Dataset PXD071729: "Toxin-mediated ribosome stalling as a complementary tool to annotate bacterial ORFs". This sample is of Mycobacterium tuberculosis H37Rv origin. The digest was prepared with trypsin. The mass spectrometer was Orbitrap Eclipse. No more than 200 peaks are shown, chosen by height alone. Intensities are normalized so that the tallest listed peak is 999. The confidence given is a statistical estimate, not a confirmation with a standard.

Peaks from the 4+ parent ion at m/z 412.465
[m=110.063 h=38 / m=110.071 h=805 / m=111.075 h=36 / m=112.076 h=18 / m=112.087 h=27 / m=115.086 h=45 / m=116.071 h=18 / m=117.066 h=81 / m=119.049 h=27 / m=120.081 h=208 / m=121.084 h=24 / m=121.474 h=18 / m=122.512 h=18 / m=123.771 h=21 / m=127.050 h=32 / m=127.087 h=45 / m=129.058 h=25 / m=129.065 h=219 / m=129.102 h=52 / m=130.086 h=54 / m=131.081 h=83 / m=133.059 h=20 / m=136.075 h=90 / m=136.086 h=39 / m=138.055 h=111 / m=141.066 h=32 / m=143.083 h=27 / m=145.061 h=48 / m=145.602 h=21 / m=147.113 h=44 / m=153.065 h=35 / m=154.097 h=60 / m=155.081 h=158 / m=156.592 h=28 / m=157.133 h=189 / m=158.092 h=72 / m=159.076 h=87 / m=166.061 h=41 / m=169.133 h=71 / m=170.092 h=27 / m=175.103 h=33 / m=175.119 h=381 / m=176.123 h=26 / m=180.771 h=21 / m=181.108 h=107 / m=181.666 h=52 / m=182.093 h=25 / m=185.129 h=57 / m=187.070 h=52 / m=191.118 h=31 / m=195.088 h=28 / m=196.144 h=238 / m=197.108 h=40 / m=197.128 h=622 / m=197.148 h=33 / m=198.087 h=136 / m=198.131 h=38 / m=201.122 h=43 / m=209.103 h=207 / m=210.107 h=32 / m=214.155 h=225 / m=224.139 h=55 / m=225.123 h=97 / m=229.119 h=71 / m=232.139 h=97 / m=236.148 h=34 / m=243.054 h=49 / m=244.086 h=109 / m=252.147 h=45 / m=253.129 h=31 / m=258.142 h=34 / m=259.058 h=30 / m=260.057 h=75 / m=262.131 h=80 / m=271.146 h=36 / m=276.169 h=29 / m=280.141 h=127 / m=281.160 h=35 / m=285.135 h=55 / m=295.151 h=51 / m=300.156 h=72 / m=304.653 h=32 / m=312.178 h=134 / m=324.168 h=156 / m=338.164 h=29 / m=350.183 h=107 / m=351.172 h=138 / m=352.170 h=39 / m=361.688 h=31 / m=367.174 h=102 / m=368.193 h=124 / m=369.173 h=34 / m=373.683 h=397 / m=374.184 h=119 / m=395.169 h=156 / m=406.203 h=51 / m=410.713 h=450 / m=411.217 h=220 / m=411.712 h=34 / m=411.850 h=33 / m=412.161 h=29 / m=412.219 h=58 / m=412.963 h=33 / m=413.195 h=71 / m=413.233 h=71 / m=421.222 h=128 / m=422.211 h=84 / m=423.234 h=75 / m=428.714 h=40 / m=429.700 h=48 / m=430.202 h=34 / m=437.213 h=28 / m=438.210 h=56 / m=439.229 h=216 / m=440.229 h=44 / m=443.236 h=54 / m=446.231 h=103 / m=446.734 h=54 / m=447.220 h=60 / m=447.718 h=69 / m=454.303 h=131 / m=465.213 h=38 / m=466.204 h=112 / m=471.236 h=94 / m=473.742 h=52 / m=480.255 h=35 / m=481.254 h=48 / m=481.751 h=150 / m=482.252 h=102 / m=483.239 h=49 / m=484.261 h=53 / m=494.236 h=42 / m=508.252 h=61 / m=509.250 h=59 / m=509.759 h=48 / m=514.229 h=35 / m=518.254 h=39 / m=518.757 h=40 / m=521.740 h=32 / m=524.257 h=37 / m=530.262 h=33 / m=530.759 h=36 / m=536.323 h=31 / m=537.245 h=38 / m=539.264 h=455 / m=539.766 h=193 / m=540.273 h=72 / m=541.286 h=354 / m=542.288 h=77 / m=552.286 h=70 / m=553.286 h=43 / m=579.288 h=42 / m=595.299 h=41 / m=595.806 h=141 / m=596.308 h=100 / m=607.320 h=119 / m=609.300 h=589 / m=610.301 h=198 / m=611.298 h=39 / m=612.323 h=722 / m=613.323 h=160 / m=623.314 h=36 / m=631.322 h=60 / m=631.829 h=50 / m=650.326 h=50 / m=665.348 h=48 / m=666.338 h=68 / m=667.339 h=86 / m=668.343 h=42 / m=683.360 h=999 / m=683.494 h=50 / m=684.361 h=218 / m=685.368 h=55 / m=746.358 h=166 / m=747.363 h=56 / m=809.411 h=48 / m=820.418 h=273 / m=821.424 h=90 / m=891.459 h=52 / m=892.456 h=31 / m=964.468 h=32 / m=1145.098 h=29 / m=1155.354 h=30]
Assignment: QIGSALDAAHAAGATHR [99%]
Chemical formula: C68H111N25O23 | Monoisotopic mass: 1645.8285 Da | Intensity explained: 60% | Backbone bonds with an ion: 12 of 16 | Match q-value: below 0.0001 | Source protein: Serine/threonine-protein kinase PknE (pknE, P9WI77) | Location: 122-138 | Measured neutral mass: 1645.831 Da | Order taken from the database: Q1-S4, A14-T15
Identified fragments:
- 683.360: y(7)
- 110.071: H immonium
- 612.323: y(6)
- 609.300: b(14)-NH3^2
- 539.264: y(11)^2
- 410.713: y(8)^2
- 175.119: y(1)
- 541.286: y(5)
- 820.418: y(8)
- 214.155: a(2)
- 411.217: y(8)^2 M+1
- 129.065: AG internal
- 684.361: y(7) M+1
- 439.229: b(5)-H2O
- 209.103: AH internal
- 539.766: y(11)^2 M+1
- 157.133: AL-CO internal
- 613.323: y(6) M+1
- 395.169: DAAH internal
- 481.751: y(10)^2
- 595.806: y(12)^2
- 312.178: y(2)
- 421.222: y(13)^3
- 280.141: AAH internal
- 368.193: b(4)-H2O
- 181.108: AH-CO internal
- 446.231: y(9)^2
- 482.252: y(10)^2 M+1
- 367.174: GATH internal
- 596.308: y(12)^2 M+1
- 225.123: b(2)-NH3
- 821.424: y(8) M+1
- 159.076: SA internal
- 667.339: b(7)-H2O
- 131.081: SA-CO internal
- 117.066: GS-CO internal
- 542.288: y(5) M+1
- 300.156: ALD internal
- 158.092: y(1)-NH3
- 540.273: y(11)^2 M+2
- 229.119: LD internal
- 666.338: y(7)-NH3
- 631.322: y(13)^2
- 185.129: AL internal
- 224.139: b(2)-H2O
- 685.368: y(7) M+2
- 446.734: y(9)^2 M+1
- 484.261: y(4)
- 187.070: DA internal
- 891.459: y(9)
- 473.742: b(10)-H2O^2
- 295.151: y(2)-NH3
- 631.829: y(13)^2 M+1
- 145.061: GS internal
- 809.411: b(9)-H2O
- 665.348: y(7)-H2O
- 115.086: AA-CO internal
- 440.229: b(5)-H2O M+1
- 201.122: LD-CO internal
- 668.343: b(7)-H2O M+1
- 595.299: y(6)-NH3
- 524.257: y(5)-NH3
- 530.759: y(11)-H2O^2 M+1
- 271.146: y(5)^2
- 111.075: H immonium M+1
- 281.160: b(3)-H2O
- 530.262: y(11)-H2O^2
- 141.066: SA-H2O internal
- 210.107: AH internal M+1
- 127.050: GS-H2O internal
- 892.456: y(9) M+1
- 156.592: y(2)^2
- 112.087: R-NH3 immonium
- 143.083: AA internal
- 176.123: y(1) M+1